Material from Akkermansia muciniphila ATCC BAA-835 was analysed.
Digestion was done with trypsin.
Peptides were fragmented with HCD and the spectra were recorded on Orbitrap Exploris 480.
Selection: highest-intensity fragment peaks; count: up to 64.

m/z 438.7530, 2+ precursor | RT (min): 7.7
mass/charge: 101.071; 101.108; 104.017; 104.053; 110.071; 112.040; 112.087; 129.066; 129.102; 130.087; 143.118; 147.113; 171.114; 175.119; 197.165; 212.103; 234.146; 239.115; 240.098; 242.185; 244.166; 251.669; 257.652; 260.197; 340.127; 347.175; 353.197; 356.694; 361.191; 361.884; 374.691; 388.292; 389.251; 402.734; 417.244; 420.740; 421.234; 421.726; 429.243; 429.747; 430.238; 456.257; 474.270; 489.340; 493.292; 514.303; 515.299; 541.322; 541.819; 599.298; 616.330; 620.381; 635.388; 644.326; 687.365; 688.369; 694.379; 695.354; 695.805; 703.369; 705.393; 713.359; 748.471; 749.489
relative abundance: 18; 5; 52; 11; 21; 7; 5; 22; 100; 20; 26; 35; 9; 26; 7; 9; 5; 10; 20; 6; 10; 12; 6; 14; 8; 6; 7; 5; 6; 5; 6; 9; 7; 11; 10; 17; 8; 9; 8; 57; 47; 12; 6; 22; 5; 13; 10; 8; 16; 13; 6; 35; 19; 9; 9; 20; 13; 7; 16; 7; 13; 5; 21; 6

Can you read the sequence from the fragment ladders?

The precursor ion at m/z 438.7530 carries charge 2+, so its neutral mass is 875.491 Da.

Reading from the C-terminal end, the y series starts at water plus a proton (19.018):
y1 147.113: +128.095 = K
y2 260.197: +113.084 = L/I
y3 388.292: +128.095 = K
y4 489.340: +101.048 = T
y5 620.381: +131.041 = M
From: last y ion; to: whole peptide (MH+); difference: 256.12 = maybe Q + Q

These singly charged ions give only part of the sequence: [gap 256.12]MTKLK. Read L as L or I.

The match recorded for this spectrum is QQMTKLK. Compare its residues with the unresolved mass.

QQ accounts for the 256.12 gap (calc. 256.117).
Calculated mass 875.490 Da; observed 875.491 Da.

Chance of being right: 0.99
Matched peaks: {"y1-H2O": 129.10, "parent-H2O²⁺": 429.75, "parent-NH3²⁺": 430.24, "y1": 147.11, "y5": 620.38, "y4": 489.34, "b2-NH3": 240.10, "y1-NH3": 130.09, "a1": 101.07, "y2": 260.20, "b5-H2O": 599.30, "Imm-M": 104.05, "b2-H2O": 239.12, "y3": 388.29, "internal MTK": 361.19, "y2-H2O": 242.19, "Imm-K": 101.11, "b6-NH3": 713.36, "b6-H2O²⁺": 356.69}